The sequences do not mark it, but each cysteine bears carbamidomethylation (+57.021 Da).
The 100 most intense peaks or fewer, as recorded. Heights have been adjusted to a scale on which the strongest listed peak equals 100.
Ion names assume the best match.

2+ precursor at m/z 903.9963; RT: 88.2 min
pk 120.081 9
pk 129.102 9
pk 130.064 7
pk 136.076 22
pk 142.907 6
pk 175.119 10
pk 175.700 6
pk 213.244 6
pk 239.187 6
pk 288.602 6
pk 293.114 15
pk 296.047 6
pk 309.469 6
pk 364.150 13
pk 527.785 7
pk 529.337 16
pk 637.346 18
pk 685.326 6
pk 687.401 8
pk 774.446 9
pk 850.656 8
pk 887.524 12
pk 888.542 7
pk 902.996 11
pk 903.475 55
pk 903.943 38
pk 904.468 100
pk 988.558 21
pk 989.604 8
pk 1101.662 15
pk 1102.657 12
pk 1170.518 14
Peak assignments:
m/z 529.34: y5
m/z 687.40: y7
m/z 774.45: y8
m/z 887.52: y9
m/z 988.56: y10
m/z 1101.66: y11
m/z 293.11: b2
m/z 364.15: b3
m/z 129.10: y1-H2O
m/z 136.08: immonium Y
m/z 1102.66: y11 isotope
Candidate peptides:
  YEAAGTLLTLSSAPTAIK - good
Formula: C81H135N19O27; Matched intensity: 31%; Cleavages seen: 8 of 17; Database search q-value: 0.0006; Observed mass: 1805.978 Da; Residues the ladder does not order: Y1-E2, A4-L7, S12-A13, P14-K18

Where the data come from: Digestion: trypsin. Analysis was carried out on Q Exactive HF.